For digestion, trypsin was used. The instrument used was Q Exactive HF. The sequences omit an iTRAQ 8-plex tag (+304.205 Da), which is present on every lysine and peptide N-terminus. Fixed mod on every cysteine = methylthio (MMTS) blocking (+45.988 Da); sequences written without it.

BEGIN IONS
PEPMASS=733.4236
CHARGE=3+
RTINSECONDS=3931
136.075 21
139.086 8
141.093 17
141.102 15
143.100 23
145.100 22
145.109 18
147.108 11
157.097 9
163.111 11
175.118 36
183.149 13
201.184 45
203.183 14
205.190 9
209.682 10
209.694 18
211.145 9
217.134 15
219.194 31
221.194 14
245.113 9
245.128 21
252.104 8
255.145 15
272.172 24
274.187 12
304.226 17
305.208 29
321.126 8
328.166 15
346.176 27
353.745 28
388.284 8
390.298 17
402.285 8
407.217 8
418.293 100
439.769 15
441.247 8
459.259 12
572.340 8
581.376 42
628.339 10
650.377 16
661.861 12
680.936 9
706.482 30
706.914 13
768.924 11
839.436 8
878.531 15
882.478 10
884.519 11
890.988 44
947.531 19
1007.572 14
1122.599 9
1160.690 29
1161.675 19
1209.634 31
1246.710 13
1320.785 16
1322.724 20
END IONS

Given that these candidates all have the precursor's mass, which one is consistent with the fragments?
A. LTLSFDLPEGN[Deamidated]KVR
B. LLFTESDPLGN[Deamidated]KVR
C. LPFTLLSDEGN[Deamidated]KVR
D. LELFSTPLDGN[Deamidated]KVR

C (LPFTLLSDEGN[Deamidated]KVR). Totals of matched b and y ions: 9 for A, 8 for B, 14 for C and 8 for D.

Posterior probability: 99%
Labelled peaks: 175.118 y1; 274.187 y2; 706.482 y3; 353.745 y3^2+; 878.531 y5; 439.769 y5^2+; 1007.572 y6; 1122.599 y7; 1209.634 y8; 1322.724 y9; 661.861 y9^2+; 768.924 y11^2+; 890.988 y13^2+; 418.293 b1; 882.478 y13-NH3^2+; 390.298 a1; 328.166 int. PFT-H2O; 346.176 int. PFT; 459.259 int. PFTL; 572.340 int. PFTLL; 305.208 cleaved tag